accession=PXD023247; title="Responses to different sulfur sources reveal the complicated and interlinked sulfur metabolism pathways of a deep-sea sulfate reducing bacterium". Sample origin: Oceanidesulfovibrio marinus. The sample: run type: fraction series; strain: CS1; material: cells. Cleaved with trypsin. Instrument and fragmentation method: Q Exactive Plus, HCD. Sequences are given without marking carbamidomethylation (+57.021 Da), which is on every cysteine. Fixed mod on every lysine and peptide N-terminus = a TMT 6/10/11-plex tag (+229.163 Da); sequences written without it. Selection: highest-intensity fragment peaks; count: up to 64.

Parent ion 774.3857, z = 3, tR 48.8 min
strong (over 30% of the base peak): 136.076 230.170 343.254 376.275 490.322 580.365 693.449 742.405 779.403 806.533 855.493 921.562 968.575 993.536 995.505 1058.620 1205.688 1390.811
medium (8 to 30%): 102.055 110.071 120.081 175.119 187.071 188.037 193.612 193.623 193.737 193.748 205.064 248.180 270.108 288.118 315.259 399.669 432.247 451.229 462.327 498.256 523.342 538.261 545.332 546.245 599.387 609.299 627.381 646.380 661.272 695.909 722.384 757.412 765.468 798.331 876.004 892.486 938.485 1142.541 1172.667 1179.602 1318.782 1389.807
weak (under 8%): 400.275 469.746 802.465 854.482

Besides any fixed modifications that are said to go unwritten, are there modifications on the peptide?
Yes, report oxidation on M8.

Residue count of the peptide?
Its length is 19 residues.

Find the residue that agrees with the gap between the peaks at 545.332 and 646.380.
The spacing comes out at 101.048. That corresponds to threonine (T), residue mass 101.048.

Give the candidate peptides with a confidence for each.
1) AMLTEYGM[+15.9949]GETLGLASFER - secure, 99%

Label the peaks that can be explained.
102.055 immonium E
120.081 immonium F
136.076 immonium Y
175.119 y1+
230.170 tag ion
270.108 internal GET-H2O
288.118 internal GET
432.247 b2+
451.229 y3+
538.261 y4+
545.332 b3+
609.299 y5+
646.380 b4+
722.384 y6+
757.412 b5-H2O+
779.403 y7+
892.486 y8+
938.485 b6+
993.536 y9+
995.505 b7+
1142.541 b8+
1179.602 y11+
Apparently also in the isolation window: LFHDIIGFK/2 at m/z 774.47, with y1+ 376.275, b2+ 490.322, y2+ 523.342, y3+ 580.365, b3+ 627.381, y4+ 693.449, b4+ 742.405, y5+ 806.533, b5+ 855.493, y6+ 921.562, b6+ 968.575, y7+ 1058.620, b8+ 1172.667, y8+ 1205.688